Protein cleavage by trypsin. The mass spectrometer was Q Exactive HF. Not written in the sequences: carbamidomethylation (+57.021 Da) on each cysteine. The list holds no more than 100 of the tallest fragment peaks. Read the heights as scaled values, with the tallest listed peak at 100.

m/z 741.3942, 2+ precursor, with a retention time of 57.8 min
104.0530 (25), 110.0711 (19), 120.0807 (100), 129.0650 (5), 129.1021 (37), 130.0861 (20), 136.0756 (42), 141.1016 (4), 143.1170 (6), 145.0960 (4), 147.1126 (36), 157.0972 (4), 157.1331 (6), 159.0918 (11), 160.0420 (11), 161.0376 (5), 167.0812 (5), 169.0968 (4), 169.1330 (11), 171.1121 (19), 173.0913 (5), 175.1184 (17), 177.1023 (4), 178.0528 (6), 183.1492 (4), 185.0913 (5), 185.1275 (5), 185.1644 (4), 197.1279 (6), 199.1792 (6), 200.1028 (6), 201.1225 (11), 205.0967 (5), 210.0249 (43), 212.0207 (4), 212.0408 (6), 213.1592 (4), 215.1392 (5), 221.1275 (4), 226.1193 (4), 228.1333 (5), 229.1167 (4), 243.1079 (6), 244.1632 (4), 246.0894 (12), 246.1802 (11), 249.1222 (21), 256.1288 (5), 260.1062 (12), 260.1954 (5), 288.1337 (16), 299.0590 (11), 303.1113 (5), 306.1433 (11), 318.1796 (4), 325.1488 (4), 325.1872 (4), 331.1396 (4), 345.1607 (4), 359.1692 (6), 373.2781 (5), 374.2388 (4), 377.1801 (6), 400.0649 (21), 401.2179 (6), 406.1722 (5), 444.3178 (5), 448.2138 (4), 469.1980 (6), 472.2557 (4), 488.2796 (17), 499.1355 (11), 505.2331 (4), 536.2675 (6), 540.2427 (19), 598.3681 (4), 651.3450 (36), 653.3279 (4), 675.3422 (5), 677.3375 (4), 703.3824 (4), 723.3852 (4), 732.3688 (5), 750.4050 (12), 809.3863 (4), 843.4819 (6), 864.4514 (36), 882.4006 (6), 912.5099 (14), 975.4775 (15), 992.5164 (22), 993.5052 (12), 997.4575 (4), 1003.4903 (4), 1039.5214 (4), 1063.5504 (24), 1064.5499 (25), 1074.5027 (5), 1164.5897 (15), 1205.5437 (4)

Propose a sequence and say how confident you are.
* LGFTAQNVYNQVK - 99%

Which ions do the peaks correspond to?
120.08 is immonium F, 129.10 is y1-18, 130.09 is y1-17, 136.08 is immonium Y, 143.12 is a2, 147.11 is y1, 171.11 is b2, 246.18 is y2, 288.13 is GFT-18 internal, 306.14 is GFT internal, 318.18 is b3, 374.24 is y3, 377.18 is NVY internal, 401.22 is b4-18, 406.17 is YNQ internal, 448.21 is FTAQ internal, 472.26 is b5-18, 488.28 is y4, 651.35 is y5, 732.37 is b7, 750.41 is y6, 864.45 is y7, 975.48 is y8-17, 992.52 is y8, 1063.55 is y9, 1064.55 is y9 isotope, 1164.59 is y10

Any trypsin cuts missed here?
No missed cleavages.

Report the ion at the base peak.
The signal at m/z 120.0807 is annotated immonium F: the immonium ion of phenylalanine.

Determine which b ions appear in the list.
b2, b3 and b7.